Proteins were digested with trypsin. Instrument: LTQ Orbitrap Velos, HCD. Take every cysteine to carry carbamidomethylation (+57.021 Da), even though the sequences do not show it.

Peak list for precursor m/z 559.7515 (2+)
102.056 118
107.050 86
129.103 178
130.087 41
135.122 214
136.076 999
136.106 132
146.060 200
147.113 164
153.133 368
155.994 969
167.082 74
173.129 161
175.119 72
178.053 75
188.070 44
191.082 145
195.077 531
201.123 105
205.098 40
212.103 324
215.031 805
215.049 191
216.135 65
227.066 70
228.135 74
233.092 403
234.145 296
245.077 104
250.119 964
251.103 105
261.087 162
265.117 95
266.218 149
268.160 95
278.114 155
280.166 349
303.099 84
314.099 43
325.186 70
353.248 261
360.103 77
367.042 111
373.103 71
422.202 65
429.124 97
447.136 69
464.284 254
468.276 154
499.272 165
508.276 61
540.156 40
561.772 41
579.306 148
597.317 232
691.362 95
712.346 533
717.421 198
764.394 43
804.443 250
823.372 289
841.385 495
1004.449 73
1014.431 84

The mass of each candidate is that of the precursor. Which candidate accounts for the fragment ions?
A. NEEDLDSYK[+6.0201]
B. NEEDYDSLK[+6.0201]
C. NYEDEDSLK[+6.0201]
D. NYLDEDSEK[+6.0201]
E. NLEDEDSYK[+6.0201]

Answer: C

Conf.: 0.99
Fragment annotation: 153.133 = y1, 266.218 = y2, 353.248 = y3, 468.276 = y4, 597.317 = y5, 712.346 = y6, 841.385 = y7, 1004.449 = y8, 278.114 = b2, 135.122 = y1-H2O, 136.106 = y1-NH3, 579.306 = y5-H2O, 823.372 = y7-H2O, 261.087 = b2-NH3, 250.119 = a2, 360.103 = internal DED, 447.136 = internal DEDS, 102.056 = imm E, 136.076 = imm Y